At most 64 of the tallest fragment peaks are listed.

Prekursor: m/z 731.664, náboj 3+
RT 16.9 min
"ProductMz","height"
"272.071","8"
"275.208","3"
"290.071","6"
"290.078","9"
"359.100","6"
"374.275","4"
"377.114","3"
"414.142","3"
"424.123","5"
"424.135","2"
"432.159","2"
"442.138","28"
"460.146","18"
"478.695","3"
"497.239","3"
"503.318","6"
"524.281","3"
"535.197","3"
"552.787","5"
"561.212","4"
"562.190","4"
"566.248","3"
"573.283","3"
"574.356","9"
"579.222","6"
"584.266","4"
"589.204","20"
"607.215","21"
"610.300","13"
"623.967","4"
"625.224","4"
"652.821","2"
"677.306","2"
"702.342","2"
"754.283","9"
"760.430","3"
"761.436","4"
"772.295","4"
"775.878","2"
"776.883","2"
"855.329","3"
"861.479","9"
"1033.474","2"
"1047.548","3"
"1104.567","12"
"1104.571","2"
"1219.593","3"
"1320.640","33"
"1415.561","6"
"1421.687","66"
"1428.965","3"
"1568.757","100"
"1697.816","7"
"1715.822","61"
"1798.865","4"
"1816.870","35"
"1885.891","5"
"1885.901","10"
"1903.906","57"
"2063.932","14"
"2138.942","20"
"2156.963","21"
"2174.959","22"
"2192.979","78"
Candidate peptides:
1) EC[Carbamidomethyl]STFFTTDGGETWAEVKK (confidence 0.99)
Modified residues: carbamidomethylation on C2
Elemental formula: C96H141N23O34S
Cleavages seen: 16 of 18
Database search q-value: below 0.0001
Protein: Vacuolar protein sorting/targeting protein VPS10 (PEP1, P32319)
Protein's organism: Saccharomyces cerevisiae
Identified fragments: 272.071 [b2-H2O] | 275.208 [y2] | 290.078 [b2] | 359.100 [b3-H2O] | 374.275 [y3] | 377.114 [b3] | 460.146 [b4-H2O] | 497.239 [int. TFFT] | 503.318 [y4] | 524.281 [y9++] | 552.787 [y10++] | 574.356 [y5] | 607.215 [b5-H2O] | 610.300 [y11++] | 625.224 [b5] | 702.342 [y13-H2O++] | 754.283 [b6-H2O] | 760.430 [y6] | 772.295 [b6] | 775.878 [y14-H2O++] | 855.329 [b7-H2O] | 861.479 [y7] | 1047.548 [y9] | 1104.567 [y10] | 1219.593 [y11] | 1320.640 [y12] | 1421.687 [y13] | 1568.757 [y14] | 1697.816 [y15-H2O] | 1715.822 [y15] | 1798.865 [y16-H2O] | 1816.870 [y16] | 1885.901 [y17-H2O] | 1903.906 [y17] | 2063.932 [y18] | 2192.979 [prec]

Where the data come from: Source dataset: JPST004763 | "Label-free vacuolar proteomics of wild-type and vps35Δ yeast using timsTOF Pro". Source organism: Saccharomyces cerevisiae. Sample conditions: strain: BY4741; material: isolated vacuoles; genotype: vps35 deletion; time: stationary phase. Protease for the digest: trypsin. Instrument of acquisition: timsTOF Pro.